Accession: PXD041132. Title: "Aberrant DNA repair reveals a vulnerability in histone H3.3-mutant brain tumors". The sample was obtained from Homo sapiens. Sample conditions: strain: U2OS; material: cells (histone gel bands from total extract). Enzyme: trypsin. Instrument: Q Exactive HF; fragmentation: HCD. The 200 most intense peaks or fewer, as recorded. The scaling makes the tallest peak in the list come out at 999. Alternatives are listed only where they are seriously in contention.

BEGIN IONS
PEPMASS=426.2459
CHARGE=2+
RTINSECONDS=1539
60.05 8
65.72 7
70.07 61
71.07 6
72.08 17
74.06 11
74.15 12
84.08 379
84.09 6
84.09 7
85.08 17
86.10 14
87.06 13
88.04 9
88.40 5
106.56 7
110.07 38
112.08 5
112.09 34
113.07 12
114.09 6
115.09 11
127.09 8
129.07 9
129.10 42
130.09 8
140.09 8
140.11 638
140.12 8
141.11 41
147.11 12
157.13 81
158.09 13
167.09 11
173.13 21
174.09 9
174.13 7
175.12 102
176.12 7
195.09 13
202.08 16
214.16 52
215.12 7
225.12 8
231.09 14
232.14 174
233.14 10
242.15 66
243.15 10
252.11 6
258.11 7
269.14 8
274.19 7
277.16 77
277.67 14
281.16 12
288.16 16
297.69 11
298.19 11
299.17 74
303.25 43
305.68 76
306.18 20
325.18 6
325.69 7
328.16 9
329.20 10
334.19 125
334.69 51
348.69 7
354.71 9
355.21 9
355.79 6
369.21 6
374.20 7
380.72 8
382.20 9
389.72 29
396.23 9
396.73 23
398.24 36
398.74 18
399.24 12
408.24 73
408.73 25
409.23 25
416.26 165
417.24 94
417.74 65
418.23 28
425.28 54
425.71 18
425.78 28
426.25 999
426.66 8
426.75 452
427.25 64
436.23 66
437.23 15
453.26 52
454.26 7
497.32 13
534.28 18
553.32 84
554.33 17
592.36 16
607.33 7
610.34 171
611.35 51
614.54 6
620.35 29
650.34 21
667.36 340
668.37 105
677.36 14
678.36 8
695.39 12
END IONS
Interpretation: K(+56.03)GGHK(+56.03)GR - tentative; or (+56.03)-KGGHK(+56.03)GR - tentative
Too few site-determining ions to place the modification firmly.
Protein: 28 kDa heat- and acid-stable phosphoprotein (PDAP1, Q13442) | Location: 7-13 | Taxon: Homo sapiens
Peaks accounted for (best match): prec(2+) at 426.25, prec(2+) iso1 at 426.75, y6 at 667.36, y2 at 232.14, y5 at 610.34, y3 at 416.26, y6(2+) at 334.19, y6 iso1 at 668.37, y1 at 175.12, prec-H2O(2+) at 417.24, y4 at 553.32, a1 at 157.13, y4(2+) at 277.16, y5(2+) at 305.68, b3 at 299.17, a4 at 408.24, b2 at 242.15, b4 at 436.23, prec-H2O(2+) iso1 at 417.74, prec(2+) iso2 at 427.25, a2 at 214.16, y5 iso1 at 611.35, y6(2+) iso1 at 334.69, imm H at 110.07, imm R-NH3 at 112.09, b5 at 620.35, y6-NH3 at 650.34, y5(2+) iso1 at 306.18, y4 iso1 at 554.33, a5 at 592.36, b4 iso1 at 437.23, y4(2+) iso1 at 277.67, int(GH) at 195.09, y1-NH3 at 158.09, b3-H2O at 281.16, int(GH-CO) at 167.09, y2 iso1 at 233.14, b2 iso1 at 243.15, b2-NH3 at 225.12, y2-NH3 at 215.12, y1 iso1 at 176.12, int(GGH) at 252.11